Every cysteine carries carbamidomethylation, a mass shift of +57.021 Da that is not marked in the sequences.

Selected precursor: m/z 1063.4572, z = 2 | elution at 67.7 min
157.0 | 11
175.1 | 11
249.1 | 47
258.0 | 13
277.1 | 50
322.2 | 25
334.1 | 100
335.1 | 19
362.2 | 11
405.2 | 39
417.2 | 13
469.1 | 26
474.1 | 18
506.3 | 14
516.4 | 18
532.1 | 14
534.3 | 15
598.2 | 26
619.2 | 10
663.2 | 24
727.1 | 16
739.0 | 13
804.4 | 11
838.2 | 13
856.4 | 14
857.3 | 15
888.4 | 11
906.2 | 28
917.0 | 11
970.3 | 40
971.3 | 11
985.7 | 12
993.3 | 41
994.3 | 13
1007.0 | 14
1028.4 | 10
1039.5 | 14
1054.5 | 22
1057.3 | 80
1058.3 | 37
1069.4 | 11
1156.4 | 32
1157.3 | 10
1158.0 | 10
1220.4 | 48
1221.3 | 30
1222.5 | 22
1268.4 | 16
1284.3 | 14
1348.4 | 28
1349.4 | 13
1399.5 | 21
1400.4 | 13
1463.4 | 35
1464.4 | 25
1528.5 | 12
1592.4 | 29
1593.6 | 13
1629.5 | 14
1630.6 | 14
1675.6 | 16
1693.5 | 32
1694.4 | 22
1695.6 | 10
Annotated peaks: y(1) +R (175.1), y(2) +F (322.2), y(3) +M[Oxidation] (469.1), y(4) +E (598.2), y(5) +E (727.1), y(6) +E (856.4), y(7) +N (970.3), y(8) +S (1057.3), y(9) +Y (1220.4), y(10) +Q (1348.4), y(11) +D (1463.4), y(12) +E (1592.4), y(13) +T (1693.5), y(16)^2 +YGV (1007.0), b(2) +LY (277.1), b(3) +G (334.1), b(5) +VT (534.3), b(6) +E (663.2), b(8) +DQ (906.2), b(9) +Y (1069.4), b(10) +S (1156.4), b(12) +NE (1399.5), b(13) +E (1528.5), y(1)-H2O (157.0), y(13)-H2O (1675.6), a(2) (249.1), a(4) (405.2), a(5) (506.3), y(6)-H2O or y(13)-H2O^2 (838.2), p-H2O^2 (1054.5), y(7) isotope (971.3), y(8) isotope (1058.3), b(10) isotope (1157.3), y(9) isotope (1221.3), y(10) isotope (1349.4), b(12) isotope (1400.4), y(11) isotope (1464.4), y(12) isotope (1593.6), y(13) isotope (1694.4)
Interpretation: LYGVTEDQYSNEEEM[Oxidation]FR
Match confidence: 0.99
Runners-up: none
PTMs: oxidation on M15
Formula: C91H132N22O35S
Monoisotopic mass: 2124.8946 Da
Mass error: +2.5 ppm
Matched intensity: 74%
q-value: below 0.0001
Taxon: Filifactor alocis
Order not fixed by the main ion series: none

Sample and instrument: The material is from Filifactor alocis. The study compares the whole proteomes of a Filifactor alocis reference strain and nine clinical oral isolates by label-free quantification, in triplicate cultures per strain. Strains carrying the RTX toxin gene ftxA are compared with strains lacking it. The sample: material: cells; medium: fastidious anaerobe agar; time: 3 days; extract: tryptic digest (PreOmics iST). The digestion used trypsin. Setup: Orbitrap Fusion, HCD. Fragment m/z values are accurate only to about 0.5.